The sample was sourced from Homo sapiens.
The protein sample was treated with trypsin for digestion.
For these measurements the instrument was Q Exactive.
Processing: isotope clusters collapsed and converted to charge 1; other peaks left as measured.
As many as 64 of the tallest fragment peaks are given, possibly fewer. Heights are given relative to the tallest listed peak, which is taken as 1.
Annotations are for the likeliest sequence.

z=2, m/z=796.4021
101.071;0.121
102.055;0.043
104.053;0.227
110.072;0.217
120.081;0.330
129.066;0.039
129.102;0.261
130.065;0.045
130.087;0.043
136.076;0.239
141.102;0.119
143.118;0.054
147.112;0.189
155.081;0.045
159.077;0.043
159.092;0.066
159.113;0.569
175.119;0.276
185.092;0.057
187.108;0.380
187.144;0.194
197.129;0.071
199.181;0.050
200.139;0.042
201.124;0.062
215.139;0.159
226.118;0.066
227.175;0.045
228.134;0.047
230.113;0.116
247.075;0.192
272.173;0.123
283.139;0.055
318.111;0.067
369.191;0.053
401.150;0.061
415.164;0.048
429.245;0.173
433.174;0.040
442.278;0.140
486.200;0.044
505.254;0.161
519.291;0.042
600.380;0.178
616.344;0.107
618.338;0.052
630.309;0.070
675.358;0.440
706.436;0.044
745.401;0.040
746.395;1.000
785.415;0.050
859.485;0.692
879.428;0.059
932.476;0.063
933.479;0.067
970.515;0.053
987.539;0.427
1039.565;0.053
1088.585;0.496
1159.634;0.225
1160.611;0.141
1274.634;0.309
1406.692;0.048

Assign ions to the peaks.
175.12 y1 +R, 505.25 y4 +NCL, 618.34 y5 +L, 675.36 y6 +G, 746.40 y7 +A, 859.49 y8 +I, 987.54 y9 +Q, 1088.59 y10 +T, 1159.63 y11 +A, 187.11 b2 +SV, 433.17 b4 +MD, 970.52 y9-NH3, 415.16 b4-H2O, 486.20 b5-H2O, 159.11 a2, 129.07 internal-AG, 200.14 internal-LN-CO, 228.13 internal-LN, 230.11 internal-TQ, 247.08 internal-MD, 318.11 internal-MDA, 101.07 imm Q, 104.05 imm M

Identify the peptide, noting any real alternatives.
1) SVMDATQIAGLNCLR - 99%

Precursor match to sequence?
Referenced to the computed m/z of 796.4002, the error is +2.4 ppm.